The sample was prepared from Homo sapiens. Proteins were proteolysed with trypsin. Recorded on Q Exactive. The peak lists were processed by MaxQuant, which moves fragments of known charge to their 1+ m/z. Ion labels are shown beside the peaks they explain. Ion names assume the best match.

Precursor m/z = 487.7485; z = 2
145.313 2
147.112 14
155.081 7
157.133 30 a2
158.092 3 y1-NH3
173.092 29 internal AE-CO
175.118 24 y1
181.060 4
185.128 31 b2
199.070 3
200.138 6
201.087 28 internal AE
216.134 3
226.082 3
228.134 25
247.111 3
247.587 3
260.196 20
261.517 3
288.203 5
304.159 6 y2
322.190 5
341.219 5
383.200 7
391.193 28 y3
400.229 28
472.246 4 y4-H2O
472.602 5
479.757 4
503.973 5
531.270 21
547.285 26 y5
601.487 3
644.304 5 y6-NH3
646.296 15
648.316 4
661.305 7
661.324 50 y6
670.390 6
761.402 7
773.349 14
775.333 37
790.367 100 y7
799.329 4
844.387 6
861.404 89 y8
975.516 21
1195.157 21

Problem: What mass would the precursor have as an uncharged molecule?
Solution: 973.482 Da. Working: subtract the proton mass 1.00728 from the m/z, then multiply by 2.

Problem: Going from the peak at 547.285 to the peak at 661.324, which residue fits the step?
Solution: The distance between the peaks is 114.039, which fits the residue mass of asparagine (N), 114.043.

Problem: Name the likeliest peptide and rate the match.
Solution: IAENGVSER
How sure: 99%

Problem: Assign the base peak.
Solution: m/z 790.367, ion y7, the last 7 residues (ENGVSER), charge 1+.

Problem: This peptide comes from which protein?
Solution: Histone-lysine N-methyltransferase EHMT1 (EHMT1, Q9H9B1), residues 91 to 99.

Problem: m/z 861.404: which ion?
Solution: The ion y8 accounts for m/z 861.404: the last 8 residues (AENGVSER), charge 1+.

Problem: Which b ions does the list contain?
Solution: b2.